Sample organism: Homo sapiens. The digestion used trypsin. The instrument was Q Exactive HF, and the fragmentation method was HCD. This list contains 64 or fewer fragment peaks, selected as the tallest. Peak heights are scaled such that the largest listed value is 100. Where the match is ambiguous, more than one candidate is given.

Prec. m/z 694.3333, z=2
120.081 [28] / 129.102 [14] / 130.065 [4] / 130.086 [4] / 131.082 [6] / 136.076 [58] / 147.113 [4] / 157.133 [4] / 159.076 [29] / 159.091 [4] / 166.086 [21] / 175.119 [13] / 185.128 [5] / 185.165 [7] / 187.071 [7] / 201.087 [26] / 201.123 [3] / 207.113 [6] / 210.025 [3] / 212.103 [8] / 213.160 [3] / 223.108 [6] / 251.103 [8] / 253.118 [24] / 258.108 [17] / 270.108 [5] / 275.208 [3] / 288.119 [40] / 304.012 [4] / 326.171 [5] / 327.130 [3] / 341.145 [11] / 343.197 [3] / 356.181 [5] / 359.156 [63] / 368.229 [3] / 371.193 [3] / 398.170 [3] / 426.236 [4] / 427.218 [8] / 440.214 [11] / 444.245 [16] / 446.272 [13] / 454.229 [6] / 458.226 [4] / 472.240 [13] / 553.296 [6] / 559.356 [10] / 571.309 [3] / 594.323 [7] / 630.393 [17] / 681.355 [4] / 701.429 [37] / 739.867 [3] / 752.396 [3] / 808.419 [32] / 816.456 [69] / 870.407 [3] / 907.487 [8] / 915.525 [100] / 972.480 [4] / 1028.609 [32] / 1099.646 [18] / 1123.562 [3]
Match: NPDLIQAGYYSF (0.95)
Mods: none
Theoretical neutral mass: 1386.6456 Da
Mass error: +4.7 ppm
Share of listed intensity explained: 19%
Bond coverage: 9 of 11
From protein: NACHT, LRR and PYD domains-containing protein 2 (NLRP2, Q9NX02)
Species: Homo sapiens
Residues whose order the peaks leave open: N1-P2, G8-Y9
Annotation:
* 120.08 = immonium F
* 136.08 = immonium Y
* 166.09 = y1
* 212.10 = b2
* 253.12 = y2
* 327.13 = b3
* 398.17 = y3-H2O
* 440.21 = b4
* 553.30 = b5
* 681.36 = b6
* 752.40 = b7
* 972.48 = b9